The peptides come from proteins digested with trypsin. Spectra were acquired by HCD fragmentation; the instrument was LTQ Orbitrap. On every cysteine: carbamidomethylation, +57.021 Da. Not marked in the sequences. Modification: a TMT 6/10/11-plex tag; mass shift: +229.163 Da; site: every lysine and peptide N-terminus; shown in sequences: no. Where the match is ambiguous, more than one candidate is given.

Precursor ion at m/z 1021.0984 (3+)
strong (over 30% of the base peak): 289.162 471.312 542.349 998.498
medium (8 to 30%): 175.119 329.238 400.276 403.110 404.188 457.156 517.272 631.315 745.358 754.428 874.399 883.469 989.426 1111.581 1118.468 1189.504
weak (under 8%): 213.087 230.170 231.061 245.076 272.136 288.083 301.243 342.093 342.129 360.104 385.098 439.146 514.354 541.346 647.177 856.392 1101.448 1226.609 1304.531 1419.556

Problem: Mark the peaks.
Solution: 175.119: y1 +R, 289.162: y2 +N, 404.188: y3 +D, 517.272: y4 +I, 631.315: y5 +N, 745.358: y6 +N, 874.399: y7 +E, 989.426: y8 +D, 1118.468: y9 +E, 1189.504: y10 +A, 1304.531: y11 +D, 1419.556: y12 +D, 329.238: b1 +V, 400.276: b2 +A, 471.312: b3 +A, 542.349: b4 +A, 754.428: b6 +PD, 883.469: b7 +E, 998.498: b8 +D, 1111.581: b9 +L, 1226.609: b10 +D, 272.136: y2-17, 856.392: y7-18, 1101.448: y9-17, 301.243: a1, 514.354: a4, 213.087: int. PD, 231.061: int. DD, 245.076: int. DE, 288.083: int. DGD, 342.093: int. DED-18, 342.129: int. PDE, 360.104: int. DED, 403.110: int. DGDD, 457.156: int. PDED, 230.170: tag ion

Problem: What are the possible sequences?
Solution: VAAAPDEDLDGDDEDDAEDENNIDNR
Est. probability: 99%

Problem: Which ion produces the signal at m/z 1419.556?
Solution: The signal at m/z 1419.556 is annotated y12: the last 12 residues (DDAEDENNIDNR), charge 1+.

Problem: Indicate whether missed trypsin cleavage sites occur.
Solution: Count: 0.

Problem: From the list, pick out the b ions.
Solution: b1, b2, b3, b4, b6, b7, b8, b9 and b10.

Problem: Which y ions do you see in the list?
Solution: y1, y2, y3, y4, y5, y6, y7, y8, y9, y10, y11 and y12.